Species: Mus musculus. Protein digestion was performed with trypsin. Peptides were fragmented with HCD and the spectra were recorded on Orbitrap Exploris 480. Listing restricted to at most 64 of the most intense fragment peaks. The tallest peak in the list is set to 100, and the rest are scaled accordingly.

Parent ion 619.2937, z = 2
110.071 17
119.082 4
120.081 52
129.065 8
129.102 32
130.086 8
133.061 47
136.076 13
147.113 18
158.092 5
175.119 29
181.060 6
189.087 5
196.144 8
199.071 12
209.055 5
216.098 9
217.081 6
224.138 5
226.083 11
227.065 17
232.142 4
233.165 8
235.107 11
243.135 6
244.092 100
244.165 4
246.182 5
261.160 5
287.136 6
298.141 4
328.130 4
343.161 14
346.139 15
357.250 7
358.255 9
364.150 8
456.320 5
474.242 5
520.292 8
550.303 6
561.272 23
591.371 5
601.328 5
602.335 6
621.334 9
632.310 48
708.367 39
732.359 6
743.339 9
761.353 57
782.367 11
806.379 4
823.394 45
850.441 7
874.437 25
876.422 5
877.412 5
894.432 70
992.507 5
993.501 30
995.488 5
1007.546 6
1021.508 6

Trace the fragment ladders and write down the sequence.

The precursor's neutral mass is 1236.573 Da, given m/z 619.2937 and charge 2+.

y series, read from the C-terminus, beginning at water plus a proton (19.018):
y1 175.119: +156.101 = R
y2 232.142: +57.023 = G
y4 474.242: +242.100 = possibly N + Q
y5 561.272: +87.030 = S
y6 632.310: +71.038 = A
y7 761.353: +129.043 = E
y8 874.437: +113.084 = L/I
y9 1021.508: +147.071 = F
From the last y ion up to MH+: 216.07 = possibly D + T, or E + S

b series, read from the N-terminus, beginning at a proton (1.007):
b2 217.081: +216.074 = possibly D + T, or E + S
b3 364.150: +147.069 = F

These singly charged ions give only part of the sequence: <gap 216.074>FLEAS<gap 242.100>GR. I and L are not distinguished.

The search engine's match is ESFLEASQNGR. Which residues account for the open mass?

216.074 = ES (calculated 216.075)
242.100 = QN (calculated 242.102)
Calculated mass 1236.573 Da; observed 1236.573 Da.

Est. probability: 0.99
Matched peaks:
mz,ion
175.119,y1
232.142,y2
474.242,y4
561.272,y5
632.310,y6
761.353,y7
874.437,y8
1021.508,y9
217.081,b2
364.150,b3
158.092,y1-17
743.339,y7-18
199.071,b2-18
346.139,b3-18
189.087,a2
287.136,internal ASQ
120.081,immonium F